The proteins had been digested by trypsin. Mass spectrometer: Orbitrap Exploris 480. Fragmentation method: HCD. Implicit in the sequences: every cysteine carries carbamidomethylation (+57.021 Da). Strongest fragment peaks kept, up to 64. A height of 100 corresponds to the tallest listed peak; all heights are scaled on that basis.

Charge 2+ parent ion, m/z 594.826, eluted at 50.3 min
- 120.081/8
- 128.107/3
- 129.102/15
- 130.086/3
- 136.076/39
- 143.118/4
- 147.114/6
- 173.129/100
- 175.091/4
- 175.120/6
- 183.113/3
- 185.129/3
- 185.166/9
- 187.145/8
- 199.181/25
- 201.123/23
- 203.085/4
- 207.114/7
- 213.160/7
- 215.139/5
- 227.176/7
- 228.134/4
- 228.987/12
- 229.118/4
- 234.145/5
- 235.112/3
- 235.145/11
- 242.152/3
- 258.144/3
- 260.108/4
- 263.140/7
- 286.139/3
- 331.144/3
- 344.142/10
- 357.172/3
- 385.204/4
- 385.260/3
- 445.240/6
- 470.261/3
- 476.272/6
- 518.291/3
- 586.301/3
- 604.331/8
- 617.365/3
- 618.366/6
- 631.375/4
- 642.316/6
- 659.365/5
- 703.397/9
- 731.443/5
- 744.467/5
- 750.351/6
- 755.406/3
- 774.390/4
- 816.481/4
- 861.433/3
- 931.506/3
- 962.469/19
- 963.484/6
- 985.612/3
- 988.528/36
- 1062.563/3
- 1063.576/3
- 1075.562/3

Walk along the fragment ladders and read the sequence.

The precursor, m/z 594.826 with charge state 2+, has neutral mass 1187.637 Da.

Beginning at water plus a proton (19.018), read the y ions from the C-terminus:
y1 147.114: +128.096 = K
y2 234.145: +87.031 = S
y4 476.272: +242.127 = maybe E + L/I, or K + N; order not shown
y5 604.331: +128.059 = Q
y6 703.397: +99.066 = V
y7 816.481: +113.084 = L/I
y8 931.506: +115.025 = D
y9 988.528: +57.022 = G
Step from the last y ion to MH+: 200.12 = maybe L/I + S, or T + V; order not shown

b series, reading in from the N-terminus, initial value a proton (1.007):
b2 201.123: +200.116 = maybe L/I + S, or T + V; order not shown
b3 258.144: +57.021 = G

So far the sequence reads {200.116}GDLVQ{242.127}SK, with masses in place of the unread parts. Each L may be isoleucine.

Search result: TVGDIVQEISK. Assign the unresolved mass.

200.116 Da is TV, whose residues add up to 200.116.
242.127 Da is EI, whose residues add up to 242.127.
Calculated mass 1187.640 Da; observed 1187.637 Da.

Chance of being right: 0.99
Peak annotations: y1 (147.114); y2 (234.145); y4 (476.272); y5 (604.331); y6 (703.397); y7 (816.481); y8 (931.506); y9 (988.528); b2 (201.123); b3 (258.144); y1-H2O (129.102); y1-NH3 (130.086); b2-H2O (183.113); a2 (173.129); int GDI (286.139); int IVQE (470.261)